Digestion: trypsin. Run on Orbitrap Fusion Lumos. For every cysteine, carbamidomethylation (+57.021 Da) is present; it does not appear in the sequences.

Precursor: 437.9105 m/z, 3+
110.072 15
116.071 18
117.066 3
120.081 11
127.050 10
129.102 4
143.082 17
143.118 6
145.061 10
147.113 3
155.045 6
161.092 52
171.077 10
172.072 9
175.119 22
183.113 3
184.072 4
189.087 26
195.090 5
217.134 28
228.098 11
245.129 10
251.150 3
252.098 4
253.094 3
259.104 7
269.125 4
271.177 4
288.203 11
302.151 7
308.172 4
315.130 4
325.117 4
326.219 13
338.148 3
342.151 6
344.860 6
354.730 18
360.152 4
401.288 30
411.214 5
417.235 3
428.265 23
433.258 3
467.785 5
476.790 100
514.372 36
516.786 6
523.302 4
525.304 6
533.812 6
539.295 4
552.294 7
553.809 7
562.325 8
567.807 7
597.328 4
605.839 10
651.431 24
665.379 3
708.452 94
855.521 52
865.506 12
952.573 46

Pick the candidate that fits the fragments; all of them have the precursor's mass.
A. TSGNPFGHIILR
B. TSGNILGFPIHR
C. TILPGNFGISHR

A

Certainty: 99%
Annotation: immonium H = 110.072, SG-CO internal = 117.066, immonium F = 120.081, SG-H2O internal = 127.050, SG internal = 145.061, a2 = 161.092, b2-H2O = 171.077, GN internal = 172.072, y1 = 175.119, b2 = 189.087, GH internal = 195.090, PF-CO internal = 217.134, b3-H2O = 228.098, PF internal = 245.129, HI internal = 251.150, SGN internal = 259.104, GNP internal = 269.125, y2-NH3 = 271.177, y2 = 288.203, PFG internal = 302.151, GHI internal = 308.172, y5^2+ = 326.219, y6^2+ = 354.730, b4 = 360.152, y3 = 401.288, y7^2+ = 428.265, y8^2+ = 476.790, y4 = 514.372, y9-NH3^2+ = 525.304, y9^2+ = 533.812, PFGHI internal = 552.294, y10-NH3^2+ = 553.809, y10^2+ = 562.325, y11-NH3^2+ = 597.328, y11^2+ = 605.839, y5 = 651.431, PFGHII internal = 665.379, y6 = 708.452, y7 = 855.521, y8 = 952.573